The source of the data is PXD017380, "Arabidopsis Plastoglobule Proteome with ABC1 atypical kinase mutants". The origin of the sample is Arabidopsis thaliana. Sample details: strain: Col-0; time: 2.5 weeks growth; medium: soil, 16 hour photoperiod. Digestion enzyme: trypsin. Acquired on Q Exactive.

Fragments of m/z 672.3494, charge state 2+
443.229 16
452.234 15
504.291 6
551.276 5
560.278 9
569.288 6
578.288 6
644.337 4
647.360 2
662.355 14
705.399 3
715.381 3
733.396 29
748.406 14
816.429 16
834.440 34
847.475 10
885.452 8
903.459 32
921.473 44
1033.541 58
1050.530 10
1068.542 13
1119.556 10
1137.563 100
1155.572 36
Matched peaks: 662.355 (b6) | 733.396 (b7 +A) | 834.440 (b8 +T) | 921.473 (b9 +S) | 1068.542 (b10 +F) | 1155.572 (b11 +S) | 578.288 (b11++) | 644.337 (b6-H2O) | 715.381 (b7-H2O) | 816.429 (b8-H2O) | 903.459 (b9-H2O) | 452.234 (b9-H2O++) | 1050.530 (b10-H2O) | 1137.563 (b11-H2O) | 569.288 (b11-H2O++) | 705.399 (a7)
Candidate peptides:
1) KFVESAATSFSVA (strong)
Elemental formula: C61H94N14O20
Calculated mass: 1342.6769 Da
Precursor mass error: +5.5 ppm
Intensity explained: 73%
Backbone bonds with an ion: 6 of 12
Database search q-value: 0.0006
Observed mass: 1342.684 Da
Order not fixed by the main ion series: K1-A6, V12-A13